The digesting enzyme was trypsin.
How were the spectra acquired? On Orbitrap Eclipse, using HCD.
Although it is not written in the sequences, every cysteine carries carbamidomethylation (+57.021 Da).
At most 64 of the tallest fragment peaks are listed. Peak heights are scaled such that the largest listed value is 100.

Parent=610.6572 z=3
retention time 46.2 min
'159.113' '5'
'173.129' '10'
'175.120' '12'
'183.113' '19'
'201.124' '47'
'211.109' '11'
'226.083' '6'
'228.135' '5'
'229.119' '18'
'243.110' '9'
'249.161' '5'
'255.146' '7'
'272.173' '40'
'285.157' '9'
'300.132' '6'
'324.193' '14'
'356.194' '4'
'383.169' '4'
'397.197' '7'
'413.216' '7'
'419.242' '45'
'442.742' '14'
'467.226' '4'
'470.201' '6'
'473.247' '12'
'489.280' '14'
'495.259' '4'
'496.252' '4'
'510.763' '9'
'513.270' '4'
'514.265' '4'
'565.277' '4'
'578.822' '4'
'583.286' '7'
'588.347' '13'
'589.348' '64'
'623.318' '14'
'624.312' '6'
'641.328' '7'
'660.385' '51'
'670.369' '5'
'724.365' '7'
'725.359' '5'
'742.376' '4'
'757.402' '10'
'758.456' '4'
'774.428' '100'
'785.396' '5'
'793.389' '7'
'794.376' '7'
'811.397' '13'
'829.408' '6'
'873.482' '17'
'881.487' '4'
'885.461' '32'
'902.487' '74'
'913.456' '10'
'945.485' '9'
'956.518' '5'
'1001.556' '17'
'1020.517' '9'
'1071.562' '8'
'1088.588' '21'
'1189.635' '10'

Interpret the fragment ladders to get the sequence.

Charge 3+ and m/z 610.6572 put the neutral mass of the precursor at 1828.950 Da.

y ladder, read from the C-terminal end, beginning with water plus a proton (19.018):
y1 175.120: +156.102 = R
y2 272.173: +97.053 = P
y3 419.242: +147.069 = F
y 589.348: +170.106 = a gap (could be A + V, or G + L/I, in either order)
y 660.385: +71.037 = A
y 774.428: +114.043 = N
y 902.487: +128.059 = Q
y 1001.556: +99.069 = V
y 1088.588: +87.032 = S
y 1189.635: +101.047 = T
Beyond the last y ion, up to the whole peptide (MH+): 640.32 = an unresolved gap

The b ions, taken from the N-terminus, build up from a proton (1.007):
b2 229.119: +228.112 = a gap (could be D + L/I, or E + V, or M + P, in either order)
b 513.270: +284.151 = a gap (could be Q + R, in either order)
b 641.328: +128.058 = Q
b 742.376: +101.048 = T
b 829.408: +87.032 = S

Putting the steps together: {228.112}{284.151}QTSVQNA{170.106}FPR. This is not a full sequence.

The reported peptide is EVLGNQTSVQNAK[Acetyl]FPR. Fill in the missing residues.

228.112 Da is EV, whose residues add up to 228.111.
284.151 Da is LGN, whose residues add up to 284.148.
170.106 Da is K[Acetyl], whose residues add up to 170.106.
Its calculated mass is 1828.943 Da, and the precursor gives 1828.950.

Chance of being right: 99%
Matched peaks:
ion	m/z
y1	175.120
a2	201.124
b2-H2O	211.109
internal-VQ	228.135
b2	229.119
internal-NQ	243.110
y2-NH3	255.146
y2	272.173
internal-LGN	285.157
internal-GNQ	300.132
b3-H2O	324.193
internal-NAK[Acetyl]	356.194
internal-LGNQ	413.216
y3	419.242
b5-H2O	495.259
b5	513.270
y4	589.348
b6-H2O	623.318
b6	641.328
y5	660.385
b7-H2O	724.365
b7	742.376
y6-NH3	757.402
y6	774.428
b8-H2O	811.397
b8	829.408
y7-NH3	885.461
y7	902.487
y8	1001.556
y9-NH3	1071.562
y9	1088.588
y10	1189.635